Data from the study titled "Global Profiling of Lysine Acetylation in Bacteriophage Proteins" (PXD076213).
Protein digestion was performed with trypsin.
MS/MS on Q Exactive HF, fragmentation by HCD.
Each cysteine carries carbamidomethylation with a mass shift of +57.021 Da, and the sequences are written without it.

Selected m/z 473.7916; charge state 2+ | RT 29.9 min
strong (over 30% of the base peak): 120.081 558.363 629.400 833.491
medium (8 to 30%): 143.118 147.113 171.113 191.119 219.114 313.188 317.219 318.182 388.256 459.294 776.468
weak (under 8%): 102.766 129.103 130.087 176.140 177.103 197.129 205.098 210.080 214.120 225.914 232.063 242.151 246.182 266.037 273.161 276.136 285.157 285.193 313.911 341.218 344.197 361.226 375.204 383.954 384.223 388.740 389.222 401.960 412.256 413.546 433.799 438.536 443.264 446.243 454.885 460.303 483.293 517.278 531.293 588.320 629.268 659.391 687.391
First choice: LGFAVAAAVK
Probability correct: 99%
Mods: none | Formula: C45H75N11O11 | Calculated monoisotopic mass: 945.5648 Da | Intensity explained: 82% | Backbone bonds with an ion: 9 of 9 | Order not fixed by the main ion series: none
Marked peaks:
* 120.081 = immonium F
* 629.400 = y7
* 833.491 = y9
* 558.363 = y6
* 459.294 = y5
* 171.113 = b2
* 776.468 = y8
* 318.182 = b3
* 219.114 = int. FA
* 313.188 = int. AVAA
* 191.119 = int. FA-28
* 143.118 = a2
* 388.256 = y4
* 147.113 = y1
* 317.219 = y3
* 246.182 = y2
* 276.136 = int. GFA
* 242.151 = int. AVA
* 389.222 = b4
* 129.103 = y1-18
* 205.098 = int. GF
* 361.226 = a4
* 177.103 = int. GF-28
* 388.740 = y8^2+
* 375.204 = int. GFAV
* 214.120 = int. AAA
* 130.087 = y1-17